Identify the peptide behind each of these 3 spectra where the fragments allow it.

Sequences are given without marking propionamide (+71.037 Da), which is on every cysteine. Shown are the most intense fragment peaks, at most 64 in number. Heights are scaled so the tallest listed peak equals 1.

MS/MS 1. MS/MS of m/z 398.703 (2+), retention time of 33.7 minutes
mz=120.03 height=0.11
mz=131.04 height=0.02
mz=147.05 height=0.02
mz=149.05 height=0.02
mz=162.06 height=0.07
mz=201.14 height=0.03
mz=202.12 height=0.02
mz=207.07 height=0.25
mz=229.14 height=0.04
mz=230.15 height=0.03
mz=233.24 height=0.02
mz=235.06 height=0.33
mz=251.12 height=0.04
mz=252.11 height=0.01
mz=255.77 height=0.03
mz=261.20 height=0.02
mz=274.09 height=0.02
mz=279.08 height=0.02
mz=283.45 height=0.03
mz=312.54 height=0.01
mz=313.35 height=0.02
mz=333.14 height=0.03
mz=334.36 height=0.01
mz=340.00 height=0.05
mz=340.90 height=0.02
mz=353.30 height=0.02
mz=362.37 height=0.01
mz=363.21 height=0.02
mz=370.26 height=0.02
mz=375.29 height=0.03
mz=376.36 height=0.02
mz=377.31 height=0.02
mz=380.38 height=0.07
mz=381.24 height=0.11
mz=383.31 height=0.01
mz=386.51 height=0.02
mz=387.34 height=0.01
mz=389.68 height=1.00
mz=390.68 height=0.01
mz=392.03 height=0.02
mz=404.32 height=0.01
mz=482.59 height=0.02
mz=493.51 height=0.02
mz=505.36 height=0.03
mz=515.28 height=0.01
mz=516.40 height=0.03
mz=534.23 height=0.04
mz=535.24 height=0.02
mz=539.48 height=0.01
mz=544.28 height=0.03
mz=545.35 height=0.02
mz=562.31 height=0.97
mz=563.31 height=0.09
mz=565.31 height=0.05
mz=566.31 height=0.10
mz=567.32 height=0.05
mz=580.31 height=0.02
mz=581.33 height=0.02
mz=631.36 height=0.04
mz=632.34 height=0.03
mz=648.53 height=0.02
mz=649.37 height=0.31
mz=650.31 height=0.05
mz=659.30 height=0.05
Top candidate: FSGTAWK
Posterior probability: 0.99
Other candidates: -
Molecular formula: C38H53N9O10
Calculated mass: 795.3915 Da
Order not shown by the fragments: T4-A5
Ions assigned:
mz=120.03 height=0.11 assignment=n/a
mz=131.04 height=0.02 assignment=n/a
mz=147.05 height=0.02 assignment=n/a
mz=149.05 height=0.02 assignment=n/a
mz=162.06 height=0.07 assignment=n/a
mz=201.14 height=0.03 assignment=n/a
mz=202.12 height=0.02 assignment=n/a
mz=207.07 height=0.25 assignment=a2
mz=229.14 height=0.04 assignment=n/a
mz=230.15 height=0.03 assignment=n/a
mz=233.24 height=0.02 assignment=n/a
mz=235.06 height=0.33 assignment=b2
mz=251.12 height=0.04 assignment=n/a
mz=252.11 height=0.01 assignment=n/a
mz=255.77 height=0.03 assignment=n/a
mz=261.20 height=0.02 assignment=n/a
mz=274.09 height=0.02 assignment=b3-H2O
mz=279.08 height=0.02 assignment=n/a
mz=283.45 height=0.03 assignment=n/a
mz=312.54 height=0.01 assignment=n/a
mz=313.35 height=0.02 assignment=n/a
mz=333.14 height=0.03 assignment=y2
mz=334.36 height=0.01 assignment=n/a
mz=340.00 height=0.05 assignment=n/a
mz=340.90 height=0.02 assignment=n/a
mz=353.30 height=0.02 assignment=n/a
mz=362.37 height=0.01 assignment=n/a
mz=363.21 height=0.02 assignment=n/a
mz=370.26 height=0.02 assignment=n/a
mz=375.29 height=0.03 assignment=n/a
mz=376.36 height=0.02 assignment=n/a
mz=377.31 height=0.02 assignment=n/a
mz=380.38 height=0.07 assignment=n/a
mz=381.24 height=0.11 assignment=n/a
mz=383.31 height=0.01 assignment=n/a
mz=386.51 height=0.02 assignment=n/a
mz=387.34 height=0.01 assignment=n/a
mz=389.68 height=1.00 assignment=precursor-H2O(2+)
mz=390.68 height=0.01 assignment=n/a
mz=392.03 height=0.02 assignment=n/a
mz=404.32 height=0.01 assignment=n/a
mz=482.59 height=0.02 assignment=n/a
mz=493.51 height=0.02 assignment=n/a
mz=505.36 height=0.03 assignment=y4
mz=515.28 height=0.01 assignment=n/a
mz=516.40 height=0.03 assignment=n/a
mz=534.23 height=0.04 assignment=n/a
mz=535.24 height=0.02 assignment=n/a
mz=539.48 height=0.01 assignment=n/a
mz=544.28 height=0.03 assignment=y5-H2O
mz=545.35 height=0.02 assignment=n/a
mz=562.31 height=0.97 assignment=y5
mz=563.31 height=0.09 assignment=y5 iso1
mz=565.31 height=0.05 assignment=n/a
mz=566.31 height=0.10 assignment=n/a
mz=567.32 height=0.05 assignment=n/a
mz=580.31 height=0.02 assignment=n/a
mz=581.33 height=0.02 assignment=n/a
mz=631.36 height=0.04 assignment=y6-H2O
mz=632.34 height=0.03 assignment=n/a
mz=648.53 height=0.02 assignment=n/a
mz=649.37 height=0.31 assignment=y6
mz=650.31 height=0.05 assignment=b6
mz=659.30 height=0.05 assignment=n/a

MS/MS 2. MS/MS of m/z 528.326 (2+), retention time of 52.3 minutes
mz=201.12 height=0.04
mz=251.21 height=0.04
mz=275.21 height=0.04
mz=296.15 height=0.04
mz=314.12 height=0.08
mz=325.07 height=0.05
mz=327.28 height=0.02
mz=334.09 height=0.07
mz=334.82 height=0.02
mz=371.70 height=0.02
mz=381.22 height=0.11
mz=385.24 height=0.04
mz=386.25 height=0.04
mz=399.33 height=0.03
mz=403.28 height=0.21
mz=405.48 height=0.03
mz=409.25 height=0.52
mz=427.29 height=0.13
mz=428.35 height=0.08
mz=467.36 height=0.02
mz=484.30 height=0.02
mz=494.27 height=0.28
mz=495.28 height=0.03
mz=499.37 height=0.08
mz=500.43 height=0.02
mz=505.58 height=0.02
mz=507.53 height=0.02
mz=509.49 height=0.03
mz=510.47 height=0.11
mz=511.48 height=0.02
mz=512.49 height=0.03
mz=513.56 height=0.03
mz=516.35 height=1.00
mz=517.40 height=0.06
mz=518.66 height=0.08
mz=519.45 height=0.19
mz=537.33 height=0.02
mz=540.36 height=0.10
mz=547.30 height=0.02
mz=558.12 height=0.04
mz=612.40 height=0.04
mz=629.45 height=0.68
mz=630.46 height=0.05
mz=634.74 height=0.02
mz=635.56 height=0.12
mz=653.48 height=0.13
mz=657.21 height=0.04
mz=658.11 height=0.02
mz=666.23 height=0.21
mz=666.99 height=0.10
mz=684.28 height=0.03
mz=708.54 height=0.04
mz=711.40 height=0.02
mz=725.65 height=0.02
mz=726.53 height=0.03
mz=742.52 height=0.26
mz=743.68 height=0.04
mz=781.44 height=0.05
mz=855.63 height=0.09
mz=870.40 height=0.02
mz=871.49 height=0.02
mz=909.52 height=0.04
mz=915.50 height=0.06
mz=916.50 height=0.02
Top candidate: EALLILQQK
Posterior probability: 0.50
Other candidates: EALIILQQK [0.50]
Ions assigned, taking the likeliest candidate:
mz=201.12 height=0.04 assignment=b2
mz=251.21 height=0.04 assignment=n/a
mz=275.21 height=0.04 assignment=y2
mz=296.15 height=0.04 assignment=b3-H2O
mz=314.12 height=0.08 assignment=b3
mz=325.07 height=0.05 assignment=n/a
mz=327.28 height=0.02 assignment=n/a
mz=334.09 height=0.07 assignment=n/a
mz=334.82 height=0.02 assignment=n/a
mz=371.70 height=0.02 assignment=n/a
mz=381.22 height=0.11 assignment=n/a
mz=385.24 height=0.04 assignment=y3-H2O
mz=386.25 height=0.04 assignment=y3-NH3
mz=399.33 height=0.03 assignment=a4
mz=403.28 height=0.21 assignment=y3
mz=405.48 height=0.03 assignment=n/a
mz=409.25 height=0.52 assignment=b4-H2O
mz=427.29 height=0.13 assignment=b4
mz=428.35 height=0.08 assignment=n/a
mz=467.36 height=0.02 assignment=n/a
mz=484.30 height=0.02 assignment=n/a
mz=494.27 height=0.28 assignment=n/a
mz=495.28 height=0.03 assignment=n/a
mz=499.37 height=0.08 assignment=y4-NH3
mz=500.43 height=0.02 assignment=y4-NH3 iso1
mz=505.58 height=0.02 assignment=n/a
mz=507.53 height=0.02 assignment=n/a
mz=509.49 height=0.03 assignment=n/a
mz=510.47 height=0.11 assignment=n/a
mz=511.48 height=0.02 assignment=n/a
mz=512.49 height=0.03 assignment=n/a
mz=513.56 height=0.03 assignment=n/a
mz=516.35 height=1.00 assignment=y4
mz=517.40 height=0.06 assignment=y4 iso1
mz=518.66 height=0.08 assignment=n/a
mz=519.45 height=0.19 assignment=precursor-H2O(2+)
mz=537.33 height=0.02 assignment=n/a
mz=540.36 height=0.10 assignment=b5
mz=547.30 height=0.02 assignment=n/a
mz=558.12 height=0.04 assignment=n/a
mz=612.40 height=0.04 assignment=y5-NH3
mz=629.45 height=0.68 assignment=y5
mz=630.46 height=0.05 assignment=y5 iso1
mz=634.74 height=0.02 assignment=n/a
mz=635.56 height=0.12 assignment=b6-H2O
mz=653.48 height=0.13 assignment=b6
mz=657.21 height=0.04 assignment=n/a
mz=658.11 height=0.02 assignment=n/a
mz=666.23 height=0.21 assignment=n/a
mz=666.99 height=0.10 assignment=n/a
mz=684.28 height=0.03 assignment=n/a
mz=708.54 height=0.04 assignment=n/a
mz=711.40 height=0.02 assignment=n/a
mz=725.65 height=0.02 assignment=n/a
mz=726.53 height=0.03 assignment=n/a
mz=742.52 height=0.26 assignment=y6
mz=743.68 height=0.04 assignment=y6 iso1
mz=781.44 height=0.05 assignment=b7
mz=855.63 height=0.09 assignment=y7
mz=870.40 height=0.02 assignment=n/a
mz=871.49 height=0.02 assignment=n/a
mz=909.52 height=0.04 assignment=n/a
mz=915.50 height=0.06 assignment=n/a
mz=916.50 height=0.02 assignment=n/a

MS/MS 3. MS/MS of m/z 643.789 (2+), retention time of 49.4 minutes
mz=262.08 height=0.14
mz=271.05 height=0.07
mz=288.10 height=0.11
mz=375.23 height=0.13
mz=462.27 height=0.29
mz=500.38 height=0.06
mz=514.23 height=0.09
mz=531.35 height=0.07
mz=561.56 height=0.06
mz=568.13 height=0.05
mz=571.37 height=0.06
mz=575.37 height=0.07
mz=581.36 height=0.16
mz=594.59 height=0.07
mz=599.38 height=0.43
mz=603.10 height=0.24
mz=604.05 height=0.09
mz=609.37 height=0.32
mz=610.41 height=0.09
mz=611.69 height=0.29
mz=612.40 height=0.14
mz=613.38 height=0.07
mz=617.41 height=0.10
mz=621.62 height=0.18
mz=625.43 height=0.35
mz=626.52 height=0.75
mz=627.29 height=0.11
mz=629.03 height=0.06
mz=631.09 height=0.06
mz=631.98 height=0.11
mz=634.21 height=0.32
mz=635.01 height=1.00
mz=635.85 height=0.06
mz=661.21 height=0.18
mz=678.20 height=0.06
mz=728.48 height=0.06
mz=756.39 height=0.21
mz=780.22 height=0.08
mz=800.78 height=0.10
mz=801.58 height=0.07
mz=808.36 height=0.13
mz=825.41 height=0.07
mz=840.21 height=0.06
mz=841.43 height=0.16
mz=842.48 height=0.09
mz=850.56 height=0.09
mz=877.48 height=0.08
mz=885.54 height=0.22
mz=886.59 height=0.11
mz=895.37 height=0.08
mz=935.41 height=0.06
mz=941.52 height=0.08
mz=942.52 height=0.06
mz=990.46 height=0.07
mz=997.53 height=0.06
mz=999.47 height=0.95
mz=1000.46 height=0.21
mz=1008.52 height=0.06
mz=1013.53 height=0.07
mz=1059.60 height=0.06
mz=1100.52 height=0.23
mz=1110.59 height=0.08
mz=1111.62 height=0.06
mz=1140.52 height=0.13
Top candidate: WTNEM[Oxidation]FSLDK
Posterior probability: 0.99
Other candidates: -
Molecular formula: C57H83N13O19S
Calculated mass: 1285.5649 Da
Order not shown by the fragments: none
Ions assigned:
mz=262.08 height=0.14 assignment=y2
mz=271.05 height=0.07 assignment=n/a
mz=288.10 height=0.11 assignment=b2
mz=375.23 height=0.13 assignment=y3
mz=462.27 height=0.29 assignment=y4
mz=500.38 height=0.06 assignment=y8(2+)
mz=514.23 height=0.09 assignment=b4-NH3
mz=531.35 height=0.07 assignment=b4
mz=561.56 height=0.06 assignment=n/a
mz=568.13 height=0.05 assignment=n/a
mz=571.37 height=0.06 assignment=n/a
mz=575.37 height=0.07 assignment=n/a
mz=581.36 height=0.16 assignment=n/a
mz=594.59 height=0.07 assignment=n/a
mz=599.38 height=0.43 assignment=n/a
mz=603.10 height=0.24 assignment=n/a
mz=604.05 height=0.09 assignment=n/a
mz=609.37 height=0.32 assignment=y5
mz=610.41 height=0.09 assignment=y5 iso1
mz=611.69 height=0.29 assignment=n/a
mz=612.40 height=0.14 assignment=n/a
mz=613.38 height=0.07 assignment=n/a
mz=617.41 height=0.10 assignment=n/a
mz=621.62 height=0.18 assignment=n/a
mz=625.43 height=0.35 assignment=n/a
mz=626.52 height=0.75 assignment=n/a
mz=627.29 height=0.11 assignment=n/a
mz=629.03 height=0.06 assignment=n/a
mz=631.09 height=0.06 assignment=n/a
mz=631.98 height=0.11 assignment=n/a
mz=634.21 height=0.32 assignment=n/a
mz=635.01 height=1.00 assignment=precursor-H2O(2+)
mz=635.85 height=0.06 assignment=n/a
mz=661.21 height=0.18 assignment=b5-NH3
mz=678.20 height=0.06 assignment=b5
mz=728.48 height=0.06 assignment=n/a
mz=756.39 height=0.21 assignment=y6
mz=780.22 height=0.08 assignment=n/a
mz=800.78 height=0.10 assignment=n/a
mz=801.58 height=0.07 assignment=n/a
mz=808.36 height=0.13 assignment=b6-NH3
mz=825.41 height=0.07 assignment=b6
mz=840.21 height=0.06 assignment=n/a
mz=841.43 height=0.16 assignment=n/a
mz=842.48 height=0.09 assignment=n/a
mz=850.56 height=0.09 assignment=n/a
mz=877.48 height=0.08 assignment=n/a
mz=885.54 height=0.22 assignment=y7
mz=886.59 height=0.11 assignment=y7 iso1
mz=895.37 height=0.08 assignment=b7-NH3
mz=935.41 height=0.06 assignment=n/a
mz=941.52 height=0.08 assignment=n/a
mz=942.52 height=0.06 assignment=n/a
mz=990.46 height=0.07 assignment=n/a
mz=997.53 height=0.06 assignment=a8
mz=999.47 height=0.95 assignment=y8
mz=1000.46 height=0.21 assignment=y8 iso1
mz=1008.52 height=0.06 assignment=b8-NH3
mz=1013.53 height=0.07 assignment=n/a
mz=1059.60 height=0.06 assignment=n/a
mz=1100.52 height=0.23 assignment=y9
mz=1110.59 height=0.08 assignment=n/a
mz=1111.62 height=0.06 assignment=n/a
mz=1140.52 height=0.13 assignment=b9

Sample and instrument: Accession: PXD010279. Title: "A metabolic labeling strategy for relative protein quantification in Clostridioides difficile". Source species: Clostridioides difficile 630. Recorded for this sample: strain: 630Δerm; material: cells; extract: cytosolic protein fraction; medium: brain heart infusion (BHI) complex medium; time: late exponential phase; internal standard: 15N-labelled cells grown on 15N-CDCM. The proteins had been digested by trypsin. MS2 spectra: CID, acquired on LTQ Orbitrap Velos. Fragment m/z values are accurate only to about 0.5.